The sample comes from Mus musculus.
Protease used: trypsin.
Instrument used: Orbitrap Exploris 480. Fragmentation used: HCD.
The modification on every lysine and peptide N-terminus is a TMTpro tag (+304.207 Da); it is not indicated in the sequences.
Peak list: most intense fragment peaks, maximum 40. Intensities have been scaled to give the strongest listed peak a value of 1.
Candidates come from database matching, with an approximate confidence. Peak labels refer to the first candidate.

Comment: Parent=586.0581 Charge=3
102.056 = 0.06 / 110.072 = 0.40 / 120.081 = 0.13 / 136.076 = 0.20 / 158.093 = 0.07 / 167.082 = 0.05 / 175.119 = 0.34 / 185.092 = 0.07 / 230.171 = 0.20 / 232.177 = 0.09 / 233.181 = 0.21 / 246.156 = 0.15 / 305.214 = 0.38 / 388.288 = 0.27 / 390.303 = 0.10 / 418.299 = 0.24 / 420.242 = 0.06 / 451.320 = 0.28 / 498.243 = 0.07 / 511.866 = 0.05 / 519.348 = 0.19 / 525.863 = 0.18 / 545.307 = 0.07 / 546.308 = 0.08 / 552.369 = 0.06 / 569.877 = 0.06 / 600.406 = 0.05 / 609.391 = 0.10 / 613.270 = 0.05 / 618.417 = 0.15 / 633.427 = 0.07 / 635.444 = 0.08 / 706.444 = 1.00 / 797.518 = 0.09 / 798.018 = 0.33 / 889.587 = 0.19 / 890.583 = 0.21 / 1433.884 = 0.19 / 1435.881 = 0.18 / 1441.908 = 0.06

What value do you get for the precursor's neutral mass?
The expression (m/z − 1.00728) × 3 evaluates to 1755.152 Da.

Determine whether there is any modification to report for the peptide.
No modifications to list.

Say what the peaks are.
y1 +K 451.32 | y2 +T 552.37 | y3 +G 609.39 | y4 +P 706.44 | y5++ +K 569.88 | b1 +L 418.30 | b2 +T 519.35 | b3 +V 618.42 | b4++ +K 525.86 | b3-H2O 600.41 | a1 390.30 | int(TVK) 633.43 | cleaved tag 305.21

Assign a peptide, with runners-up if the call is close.
LTVKPGTK, probability 99%

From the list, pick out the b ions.
b1, b2, b3 and b4.

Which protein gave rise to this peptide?
Poly [ADP-ribose] polymerase 1 (Parp1, P11103), residues 654 to 661.

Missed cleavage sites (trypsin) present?
Zero missed sites.